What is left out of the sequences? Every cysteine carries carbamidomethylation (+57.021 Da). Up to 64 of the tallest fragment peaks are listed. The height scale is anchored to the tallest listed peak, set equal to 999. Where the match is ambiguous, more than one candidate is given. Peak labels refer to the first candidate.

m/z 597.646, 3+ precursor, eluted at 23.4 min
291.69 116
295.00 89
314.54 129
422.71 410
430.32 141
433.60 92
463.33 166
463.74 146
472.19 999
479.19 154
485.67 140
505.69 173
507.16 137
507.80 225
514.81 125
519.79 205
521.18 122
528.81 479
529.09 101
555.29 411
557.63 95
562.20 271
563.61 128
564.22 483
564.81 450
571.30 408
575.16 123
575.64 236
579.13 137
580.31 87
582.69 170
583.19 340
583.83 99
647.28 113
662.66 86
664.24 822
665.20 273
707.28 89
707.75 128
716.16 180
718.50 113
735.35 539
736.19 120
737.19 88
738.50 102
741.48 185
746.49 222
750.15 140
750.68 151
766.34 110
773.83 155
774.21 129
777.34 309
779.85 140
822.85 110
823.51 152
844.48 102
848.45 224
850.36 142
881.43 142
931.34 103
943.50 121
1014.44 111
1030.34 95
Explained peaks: b9(2+) 472.19 | y6 664.24 | y7 735.35 | b11(2+) 564.22 | b10(2+) 528.81 | b11-H2O(2+) 555.29 | b8(2+) 422.71 | y6+i 665.20 | y8 848.45 | y4 479.19 | b9 943.50 | y7+i 736.19 | y6-NH3 647.28 | b16(2+) 822.85 | b8 844.48
Proposed sequence: VM(+15.99)SSRPVAVIAGQTCAK
Certainty: 0.95
Mods: oxidation on M2 | Elemental formula: C74H131N23O24S2 | Intensity explained: 41% | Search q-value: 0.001 | Precursor neutral mass: 1789.916 Da | Order taken from the database: V1-A8, G12-Q13, T14-A16

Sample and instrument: Species of origin: Dyscophus guineti. The study asks which proteins give the defensive skin glue of the tomato frog Dyscophus guineti its adhesive properties. Glue (dorsal skin adhesive secretion) and mucus (limb skin secretion) from three adult frogs were compared by label-free shotgun proteomics, searched against a dorsal skin transcriptome. Secretions in water, C8 Sep-Pak cleanup, lyophilised, urea/DTT lysis, reduction, alkylation, trypsin digest, C18 desalting; nano-LC C18 PepMap gradient on Ultimate 3000 with Q Exactive Orbitrap, label-free DDA. Proteins were cut into peptides with trypsin. MS used: Q Exactive. Fragment masses are of low resolution, good to about 0.5 m/z.